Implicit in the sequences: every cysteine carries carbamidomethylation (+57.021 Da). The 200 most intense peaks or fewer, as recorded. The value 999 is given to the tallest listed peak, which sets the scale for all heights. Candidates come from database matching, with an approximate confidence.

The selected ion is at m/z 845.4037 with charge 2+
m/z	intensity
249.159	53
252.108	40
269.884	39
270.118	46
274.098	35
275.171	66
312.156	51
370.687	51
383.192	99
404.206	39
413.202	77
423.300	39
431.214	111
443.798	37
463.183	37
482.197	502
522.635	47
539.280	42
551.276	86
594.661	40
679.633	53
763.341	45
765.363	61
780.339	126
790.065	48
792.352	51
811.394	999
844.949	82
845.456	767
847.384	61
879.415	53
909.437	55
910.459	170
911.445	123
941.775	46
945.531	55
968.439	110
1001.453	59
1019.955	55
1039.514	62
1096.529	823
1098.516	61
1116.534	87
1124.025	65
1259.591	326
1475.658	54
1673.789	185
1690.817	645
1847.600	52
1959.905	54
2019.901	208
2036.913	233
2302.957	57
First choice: LTDTYGEVPYFEAGK
ID confidence: 0.99
Modifications: none; Molecular formula: C78H112N16O26; Theoretical neutral mass: 1688.7934 Da; Mass error: -0.3 ppm; Cleavages seen: 9 of 14; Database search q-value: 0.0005; Observed mass: 1688.793 Da
Assigned peaks: y3 = 275.171 | b3-H2O = 312.156 | internal GEVP = 383.192 | y4 = 404.206 | b4-H2O = 413.202 | b4 = 431.214 | y5 = 551.276 | b7 = 780.339 | y7 = 811.394 | b8 = 879.415 | y8 = 910.459 | y9 = 1039.514 | y10 = 1096.529 | y11 = 1259.591 | y13 = 1475.658

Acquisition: The sample was prepared from Flavobacterium johnsoniae. Sample details: strain: CJ1827 (streptomycin-resistant derivative of ATCC 17061); material: cell lysate; medium: Casitone Yeast Extract (CYE); extract: anti-GFP co-immunoprecipitation after DSSO cross-linking. The sample was digested using trypsin. MS instrument: Q Exactive Plus. Note that fragments of known charge are reported as if singly charged.